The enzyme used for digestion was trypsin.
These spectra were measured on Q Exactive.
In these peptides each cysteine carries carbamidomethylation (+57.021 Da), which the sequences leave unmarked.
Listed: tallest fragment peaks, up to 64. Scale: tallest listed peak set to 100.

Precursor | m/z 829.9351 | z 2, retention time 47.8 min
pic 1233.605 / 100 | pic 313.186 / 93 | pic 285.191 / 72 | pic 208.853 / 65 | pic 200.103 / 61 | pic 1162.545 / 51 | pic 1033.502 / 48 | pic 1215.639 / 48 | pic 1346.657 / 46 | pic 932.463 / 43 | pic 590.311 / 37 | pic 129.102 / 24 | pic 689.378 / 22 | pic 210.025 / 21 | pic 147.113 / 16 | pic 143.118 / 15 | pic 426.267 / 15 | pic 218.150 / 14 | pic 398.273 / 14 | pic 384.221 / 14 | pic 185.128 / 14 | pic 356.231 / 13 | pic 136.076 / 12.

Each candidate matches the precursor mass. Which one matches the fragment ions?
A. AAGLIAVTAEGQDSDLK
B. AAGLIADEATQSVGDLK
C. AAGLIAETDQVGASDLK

C
The b and y ion matches total 7 for A, 7 for B and 11 for C.

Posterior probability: 0.99
Assigned peaks: 129.10 y1-H2O; 147.11 y1; 185.13 internal IA; 200.10 b3; 285.19 a4; 313.19 b4; 398.27 a5; 426.27 b5; 590.31 y6; 689.38 y7; 932.46 y9; 1033.50 y10; 1162.55 y11; 1233.61 y12; 1346.66 y13